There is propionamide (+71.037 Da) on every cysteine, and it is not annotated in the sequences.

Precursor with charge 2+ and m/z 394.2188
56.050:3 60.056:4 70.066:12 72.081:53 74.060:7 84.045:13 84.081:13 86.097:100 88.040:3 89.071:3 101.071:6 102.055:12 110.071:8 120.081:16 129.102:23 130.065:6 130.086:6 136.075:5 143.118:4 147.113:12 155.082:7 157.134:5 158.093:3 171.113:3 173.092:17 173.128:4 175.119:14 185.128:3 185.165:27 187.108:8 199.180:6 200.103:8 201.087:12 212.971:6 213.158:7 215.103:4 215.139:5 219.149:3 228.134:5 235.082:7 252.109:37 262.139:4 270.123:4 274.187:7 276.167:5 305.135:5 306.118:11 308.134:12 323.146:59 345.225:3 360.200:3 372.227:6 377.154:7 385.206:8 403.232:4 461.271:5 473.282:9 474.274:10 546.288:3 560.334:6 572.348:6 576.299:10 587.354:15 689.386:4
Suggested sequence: AELAEVR
Match confidence: probable
Competing matches: -
Chemical formula: C33H58N10O12 | Backbone bonds with an ion: 5 of 6 | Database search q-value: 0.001 | From protein: Tyrosine-protein phosphatase non-receptor type 23 (PTPN23, E1BIU7) | Position in protein: 489-495 | Organism: Bos taurus | Observed mass: 786.423 Da
Assignments: {"imm V": 72.081, "imm E-H2O": 84.045, "imm L/I": 86.097, "imm E": 102.055, "y(1)-NH3+": 158.093, "a(2)+": 173.092, "y(1)+": 175.119, "b(2)+": 201.087, "y(2)+": 274.187, "b(4)+": 385.206, "y(3)+": 403.232, "y(4)+": 474.274, "y(5)+": 587.354}

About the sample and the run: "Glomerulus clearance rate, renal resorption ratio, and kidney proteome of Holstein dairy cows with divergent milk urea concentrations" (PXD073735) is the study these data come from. Organism of origin: Bos taurus. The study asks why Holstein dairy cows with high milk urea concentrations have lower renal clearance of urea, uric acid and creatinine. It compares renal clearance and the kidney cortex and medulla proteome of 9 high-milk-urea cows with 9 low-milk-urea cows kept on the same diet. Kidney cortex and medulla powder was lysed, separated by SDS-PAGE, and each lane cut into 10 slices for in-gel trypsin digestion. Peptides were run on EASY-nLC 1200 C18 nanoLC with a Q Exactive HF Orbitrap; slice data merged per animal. Sample conditions: strain: German Holstein; material: kidney cortex and medulla; medium: total mixed ration, 15% crude protein. Digestion: trypsin. The spectra were recorded on Q Exactive HF.